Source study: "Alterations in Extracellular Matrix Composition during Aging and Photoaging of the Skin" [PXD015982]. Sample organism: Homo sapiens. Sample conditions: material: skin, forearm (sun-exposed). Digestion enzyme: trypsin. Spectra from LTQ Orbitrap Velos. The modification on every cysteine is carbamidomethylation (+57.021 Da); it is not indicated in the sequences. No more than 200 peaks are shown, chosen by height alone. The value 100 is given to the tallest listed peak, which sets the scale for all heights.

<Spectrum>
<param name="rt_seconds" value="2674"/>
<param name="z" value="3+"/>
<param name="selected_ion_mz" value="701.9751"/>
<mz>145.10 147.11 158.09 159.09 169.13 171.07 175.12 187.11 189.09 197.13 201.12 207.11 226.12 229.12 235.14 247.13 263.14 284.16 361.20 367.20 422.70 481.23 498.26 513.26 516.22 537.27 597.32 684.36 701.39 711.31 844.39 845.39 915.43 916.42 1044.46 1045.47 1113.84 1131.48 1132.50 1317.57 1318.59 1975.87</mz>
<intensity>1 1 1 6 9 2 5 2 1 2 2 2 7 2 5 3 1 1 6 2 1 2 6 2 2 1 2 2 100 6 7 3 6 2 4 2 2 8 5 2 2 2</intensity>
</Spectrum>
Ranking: {"PVSTQNCWSEACSVHWR": 0.99}
Modified residues: only the fixed ones
Error: -0.8 ppm
Bonds covered: 13 of 16
Fragment matches:
158.09: y1-NH3
159.09: imm(W)
169.13: a2
171.07: internal ST-H2O
175.12: y1
187.11: internal VS
189.09: internal ST
197.13: b2
284.16: b3
361.20: y2
367.20: b4-H2O
422.70: y6++
481.23: y3-NH3
498.26: y3
513.26: b5
597.32: y4
684.36: y5
844.39: y6
845.39: y6 isotope
915.43: y7
1044.46: y8
1045.47: y8 isotope
1131.48: y9
1317.57: y10